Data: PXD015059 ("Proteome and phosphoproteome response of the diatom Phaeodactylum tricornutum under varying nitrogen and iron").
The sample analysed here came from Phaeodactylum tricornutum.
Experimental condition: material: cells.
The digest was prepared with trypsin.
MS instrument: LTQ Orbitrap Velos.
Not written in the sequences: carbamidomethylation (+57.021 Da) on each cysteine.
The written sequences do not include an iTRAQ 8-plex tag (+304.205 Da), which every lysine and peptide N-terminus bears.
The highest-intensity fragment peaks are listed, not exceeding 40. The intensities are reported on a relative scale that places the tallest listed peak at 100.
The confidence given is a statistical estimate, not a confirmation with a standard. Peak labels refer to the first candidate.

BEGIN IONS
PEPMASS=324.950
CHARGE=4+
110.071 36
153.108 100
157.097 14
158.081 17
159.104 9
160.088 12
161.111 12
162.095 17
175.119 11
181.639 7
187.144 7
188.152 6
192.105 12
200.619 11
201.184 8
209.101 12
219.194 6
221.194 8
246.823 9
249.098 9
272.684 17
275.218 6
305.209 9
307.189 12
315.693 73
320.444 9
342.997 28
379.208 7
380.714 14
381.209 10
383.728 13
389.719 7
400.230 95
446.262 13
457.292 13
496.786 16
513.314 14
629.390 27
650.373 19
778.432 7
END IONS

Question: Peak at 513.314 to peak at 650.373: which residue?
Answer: The distance between the peaks is 137.059, which fits the residue mass of histidine (H), 137.059.

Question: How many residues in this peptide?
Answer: 8 amino acid residues.

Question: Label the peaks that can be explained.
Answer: 400.230 = y3 | 110.071 = imm(H) | 629.390 = b3-H2O | 650.373 = y5 | 513.314 = y4 | 383.728 = b4-H2O^2 | 446.262 = y7^2 | 192.105 = y3-NH3^2 | 200.619 = y3^2 | 175.119 = y1 | 381.209 = y6-NH3^2 | 320.444 = p-H2O^4 | 389.719 = y6^2 | 379.208 = int(LQH) | 778.432 = y6

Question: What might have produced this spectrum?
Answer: TLQHIPQR (prob. 0.90)

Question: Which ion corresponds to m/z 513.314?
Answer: m/z 513.314, ion y4, the last 4 residues (IPQR), charge 1+.

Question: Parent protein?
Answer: Casein kinase I (PTTT1_LOCUS18465, A0A8J9X3Z2), residues 128 to 135.

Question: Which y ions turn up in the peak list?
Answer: y1, y3, y4, y5, y6 and y7.